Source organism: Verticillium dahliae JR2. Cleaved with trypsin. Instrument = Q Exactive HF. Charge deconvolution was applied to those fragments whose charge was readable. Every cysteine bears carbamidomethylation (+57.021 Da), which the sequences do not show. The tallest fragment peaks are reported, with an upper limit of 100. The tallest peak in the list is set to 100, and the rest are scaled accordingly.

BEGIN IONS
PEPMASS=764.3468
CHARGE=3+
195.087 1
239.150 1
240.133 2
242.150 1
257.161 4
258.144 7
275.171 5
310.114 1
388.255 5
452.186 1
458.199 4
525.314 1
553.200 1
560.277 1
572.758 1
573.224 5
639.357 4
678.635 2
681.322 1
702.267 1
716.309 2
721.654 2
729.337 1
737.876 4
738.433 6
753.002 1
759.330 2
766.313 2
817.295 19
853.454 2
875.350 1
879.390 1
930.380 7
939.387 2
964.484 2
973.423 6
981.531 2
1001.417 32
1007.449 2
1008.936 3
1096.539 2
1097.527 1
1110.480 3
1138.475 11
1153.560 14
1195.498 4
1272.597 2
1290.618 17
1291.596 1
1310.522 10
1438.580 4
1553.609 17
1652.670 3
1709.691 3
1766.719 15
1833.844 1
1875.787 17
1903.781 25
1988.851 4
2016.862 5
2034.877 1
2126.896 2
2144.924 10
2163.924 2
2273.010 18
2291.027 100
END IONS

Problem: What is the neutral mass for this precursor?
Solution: 2290.019 Da [(m/z − 1.00728) × 3].

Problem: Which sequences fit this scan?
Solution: RGEDDEDLAHGDQDVGGHLQK, confident, 99%

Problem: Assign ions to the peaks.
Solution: 195.087 [int HG] | 242.150 [int LQ] | 257.161 [y(2)-H2O] | 258.144 [y(2)-NH3] | 275.171 [y(2)] | 310.114 [int HGD] | 388.255 [y(3)] | 458.199 [b(4)] | 525.314 [y(4)] | 573.224 [b(5)] | 639.357 [y(6)] | 702.267 [b(6)] | 737.876 [y(14)^2] | 738.433 [y(7)] | 817.295 [b(7)] | 853.454 [y(8)] | 875.350 [b(17)-NH3^2] | 930.380 [b(8)] | 964.484 [y(9)-NH3] | 973.423 [a(9)] | 1001.417 [b(9)] | 1008.936 [b(19)^2] | 1096.539 [y(10)] | 1110.480 [a(10)] | 1138.475 [b(10)] | 1153.560 [y(11)] | 1195.498 [b(11)] | 1272.597 [y(12)-H2O] | 1290.618 [y(12)] | 1310.522 [b(12)] | 1438.580 [b(13)] | 1553.609 [b(14)] | 1652.670 [b(15)] | 1709.691 [b(16)] | 1766.719 [b(17)] | 1833.844 [y(17)] | 1875.787 [a(18)] | 1903.781 [b(18)] | 2016.862 [b(19)] | 2126.896 [b(20)-H2O] | 2144.924 [b(20)] | 2291.027 [precursor]

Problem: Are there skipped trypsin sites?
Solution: Yes, 1; the enzyme did not cut after R1.

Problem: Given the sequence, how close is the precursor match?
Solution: The expected m/z is 764.3476, making the error -1.1 ppm.

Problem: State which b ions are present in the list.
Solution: b4, b5, b6, b7, b8, b9, b10, b11, b12, b13, b14, b15, b16, b17, b18, b19 and b20.

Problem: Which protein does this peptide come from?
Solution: Alpha-mannosidase (BJF96_g2169, A0AA45APC9), residues 1052 to 1072 (other genes whose proteins hold it: 1).